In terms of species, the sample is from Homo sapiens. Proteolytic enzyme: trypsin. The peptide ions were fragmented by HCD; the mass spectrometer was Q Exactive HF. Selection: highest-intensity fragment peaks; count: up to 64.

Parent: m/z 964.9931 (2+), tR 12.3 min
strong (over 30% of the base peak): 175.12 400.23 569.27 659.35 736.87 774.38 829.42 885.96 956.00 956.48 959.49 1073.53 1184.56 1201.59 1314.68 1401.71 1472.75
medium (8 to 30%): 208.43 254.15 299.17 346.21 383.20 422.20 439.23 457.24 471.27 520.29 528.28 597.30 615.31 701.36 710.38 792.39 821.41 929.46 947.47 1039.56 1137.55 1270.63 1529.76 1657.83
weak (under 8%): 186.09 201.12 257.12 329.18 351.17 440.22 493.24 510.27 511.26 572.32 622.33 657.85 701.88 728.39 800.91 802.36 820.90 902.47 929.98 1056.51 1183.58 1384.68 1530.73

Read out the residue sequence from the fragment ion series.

The precursor ion at m/z 964.9931 carries charge 2+, so its neutral mass is 1927.972 Da.

y ions: C-terminus first, starting mass water plus a proton (19.018):
y1 175.12: +156.10 = R
y3 400.23: +225.11 = possibly P + Q (order not shown)
y4 471.27: +71.04 = A
y5 572.32: +101.05 = T
y6 659.35: +87.03 = S
y7 774.38: +115.03 = D
y8 902.47: +128.09 = K
y9 959.49: +57.02 = G
y10 1073.53: +114.04 = N
y11 1201.59: +128.06 = Q
y12 1314.68: +113.09 = L/I
y13 1401.71: +87.03 = S
y14 1472.75: +71.04 = A
y16 1657.83: +185.08 = possibly A + N, or G + Q (order not shown)
Step from the final y ion to the whole peptide (MH+): 271.15 = a gap that this step does not resolve

b fragments, read from the N-terminus, starting with one proton (1.007):
b(n) 329.18: +328.17 = a gap that this step does not resolve
b(n) 457.24: +128.06 = Q
b(n) 528.28: +71.04 = A
b(n) 615.31: +87.03 = S
b(n) 728.39: +113.08 = L/I
b(n) 1270.63: +542.24 = a gap that this step does not resolve
b(n) 1529.76: +259.13 = possibly K + M (order not shown)
Last b ion to MH+ minus water: 381.21 = a gap that this step does not resolve

Between the cleavages of b 329.18 and y 1657.83, by the precursor mass: 57.02 = G

Combined: [gap 271.15]GQASLQNGKDSTA[gap 225.11]R. These steps give only the mass of each gap. Mass does not tell L from I, so L stands for either.

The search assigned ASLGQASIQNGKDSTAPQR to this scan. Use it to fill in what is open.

271.15: ASL, 271.153 by calculation
225.11: PQ, 225.111 by calculation
The whole peptide comes to 1927.971 Da, against 1927.972 measured.

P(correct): 99%
Annotation:
175.12,y1+
400.23,y3+
471.27,y4+
572.32,y5+
659.35,y6+
774.38,y7+
902.47,y8+
959.49,y9+
1073.53,y10+
1201.59,y11+
1314.68,y12+
657.85,y12++
1401.71,y13+
701.36,y13++
1472.75,y14+
736.87,y14++
800.91,y15++
1657.83,y16+
829.42,y16++
885.96,y17++
929.46,y18++
329.18,b4+
457.24,b5+
528.28,b6+
615.31,b7+
728.39,b8+
1270.63,b13+
1529.76,b16+
383.20,y3-NH3+
1056.51,y10-NH3+
1183.58,y11-H2O+
1184.56,y11-NH3+
1384.68,y13-NH3+
792.39,y15-NH3++
820.90,y16-NH3++
254.15,b3-H2O+
439.23,b5-H2O+
440.22,b5-NH3+
510.27,b6-H2O+
511.26,b6-NH3+
597.30,b7-H2O+
710.38,b8-H2O+
956.00,parent-H2O++
956.48,parent-NH3++
186.09,int(GQ)
201.12,int(SL)
257.12,int(GQA)
299.17,int(LGQ)